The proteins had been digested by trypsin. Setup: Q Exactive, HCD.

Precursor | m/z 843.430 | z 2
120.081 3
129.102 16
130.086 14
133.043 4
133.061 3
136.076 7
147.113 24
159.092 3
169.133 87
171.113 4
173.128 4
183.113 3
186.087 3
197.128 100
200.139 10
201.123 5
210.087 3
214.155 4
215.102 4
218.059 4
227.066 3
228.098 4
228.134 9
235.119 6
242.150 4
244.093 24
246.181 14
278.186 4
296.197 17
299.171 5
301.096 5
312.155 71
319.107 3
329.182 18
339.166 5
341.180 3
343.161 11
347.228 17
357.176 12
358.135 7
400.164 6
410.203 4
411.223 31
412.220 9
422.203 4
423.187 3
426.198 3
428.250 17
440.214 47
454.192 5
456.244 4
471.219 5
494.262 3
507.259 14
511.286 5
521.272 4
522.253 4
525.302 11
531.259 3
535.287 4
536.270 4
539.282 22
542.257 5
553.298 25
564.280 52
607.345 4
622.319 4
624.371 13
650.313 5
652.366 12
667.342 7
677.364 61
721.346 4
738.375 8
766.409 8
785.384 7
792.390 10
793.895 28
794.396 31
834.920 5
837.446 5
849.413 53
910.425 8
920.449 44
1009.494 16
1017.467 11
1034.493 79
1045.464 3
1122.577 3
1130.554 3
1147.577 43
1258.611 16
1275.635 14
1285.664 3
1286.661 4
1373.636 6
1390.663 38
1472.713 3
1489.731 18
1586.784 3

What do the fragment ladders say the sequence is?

Given a precursor m/z of 843.430 and a charge of 2+, the neutral mass equals 1684.845 Da.

y ladder from the C-terminus, baseline water + proton = 19.018:
y1 147.113: +128.095 = K
y2 246.181: +99.068 = V
y3 347.228: +101.047 = T
y4 507.259: +160.031 = C(+57.02)
y5 564.280: +57.021 = G
y6 677.364: +113.084 = L/I
y7 792.390: +115.026 = D
y8 849.413: +57.023 = G
y9 920.449: +71.036 = A
y10 1034.493: +114.044 = N
y11 1147.577: +113.084 = L/I
y12 1275.635: +128.058 = Q
y13 1390.663: +115.028 = D
y14 1489.731: +99.068 = V
y15 1586.784: +97.053 = P
Difference between MH+ and the last y ion: 99.07 = V

Here is the b series, read from the N-terminus and starting from a proton (1.007):
b2 197.128: +196.121 = possibly P + V
b3 296.197: +99.069 = V
b4 411.223: +115.026 = D
b5 539.282: +128.059 = Q
b6 652.366: +113.084 = L/I
b7 766.409: +114.043 = N
b8 837.446: +71.037 = A
b10 1009.494: +172.048 = possibly D + G
b11 1122.577: +113.083 = L/I

Calculated mass 1684.845 Da; matched peptide VPVDQLNAGDIGC[+57.0215]TVK. Telling L from I takes more than these masses.

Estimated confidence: 99%
Assigned peaks: 147.113 (y1), 246.181 (y2), 347.228 (y3), 507.259 (y4), 564.280 (y5), 677.364 (y6), 792.390 (y7), 849.413 (y8), 920.449 (y9), 1034.493 (y10), 1147.577 (y11), 1275.635 (y12), 1390.663 (y13), 1489.731 (y14), 1586.784 (y15), 793.895 (y15(2+)), 197.128 (b2), 296.197 (b3), 411.223 (b4), 539.282 (b5), 652.366 (b6), 766.409 (b7), 837.446 (b8), 1009.494 (b10), 1122.577 (b11), 129.102 (y1-H2O), 130.086 (y1-NH3), 1017.467 (y10-NH3), 1130.554 (y11-NH3), 1258.611 (y12-NH3), 1373.636 (y13-NH3), 1472.713 (y14-NH3), 785.384 (y15-NH3(2+)), 278.186 (b3-H2O), 521.272 (b5-H2O), 522.253 (b5-NH3), 169.133 (a2), 511.286 (a5), 624.371 (a6), 834.920 (precursor-NH3(2+)), 171.113 (IG internal), 173.128 (TV-CO internal), 183.113 (TV-H2O internal), 186.087 (NA internal), 200.139 (LN-CO internal), 201.123 (TV internal), 214.155 (QL-CO internal), 215.102 (VD internal), 218.059 (GC[+57.0215] internal), 228.134 (LN internal), 242.150 (QL internal), 244.093 (DQ internal), 299.171 (LNA internal), 301.096 (GC[+57.0215]T-H2O internal), 312.155 (PVD internal), 319.107 (GC[+57.0215]T internal), 343.161 (VDQ internal), 357.176 (DQL internal), 358.135 (NAGD internal), 440.214 (PVDQ internal), 456.244 (VDQL internal), 471.219 (DQLN internal), 553.298 (PVDQL internal), 667.342 (PVDQLN internal), 133.043 (imm C(cam)), 794.396 (y15(2+) M+1)